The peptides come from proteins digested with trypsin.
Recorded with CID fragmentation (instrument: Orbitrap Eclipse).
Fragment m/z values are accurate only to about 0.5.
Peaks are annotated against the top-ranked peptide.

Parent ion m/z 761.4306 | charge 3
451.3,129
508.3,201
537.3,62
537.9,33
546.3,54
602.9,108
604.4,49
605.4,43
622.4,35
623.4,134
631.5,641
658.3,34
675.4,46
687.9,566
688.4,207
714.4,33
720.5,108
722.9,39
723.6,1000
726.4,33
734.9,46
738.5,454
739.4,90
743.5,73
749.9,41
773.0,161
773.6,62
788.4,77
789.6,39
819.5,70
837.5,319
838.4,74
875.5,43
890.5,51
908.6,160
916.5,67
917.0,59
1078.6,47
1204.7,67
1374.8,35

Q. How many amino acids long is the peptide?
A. 17 residues long.

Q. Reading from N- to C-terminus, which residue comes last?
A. Lysine (K)

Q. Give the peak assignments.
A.
451.3: y1
508.3: y2
623.4: y3
738.5: y4
837.5: y5
908.6: y6
1078.6: y8
604.4: b3
675.4: b4
788.4: b5
875.5: b6
546.3: b8^2
1204.7: b9
602.9: b9^2
631.5: b10^2
1374.8: b11
687.9: b11^2
723.6: b12^2
773.0: b13^2
720.5: y4-H2O
819.5: y5-H2O
890.5: y6-H2O
537.3: b8-H2O^2
622.4: b10-H2O^2
714.4: b12-H2O^2
739.4: y4 iso1
789.6: b5 iso1
838.4: y5 iso1

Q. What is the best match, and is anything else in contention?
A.
1. [TMTpro]-EAVALSSELGLAVDDGK[TMTpro], 0.99

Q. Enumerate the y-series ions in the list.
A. y1, y2, y3, y4, y5, y6 and y8.

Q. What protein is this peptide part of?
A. Uncharacterized protein (KY5_3641c, A0A291QAE1), residues 109 to 125.

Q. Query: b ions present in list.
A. b3, b4, b5, b6, b8, b9, b10, b11, b12 and b13.

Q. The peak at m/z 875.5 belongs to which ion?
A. You are looking at b6 at m/z 875.5, which corresponds to the first 6 residues (EAVALS), charge 1+.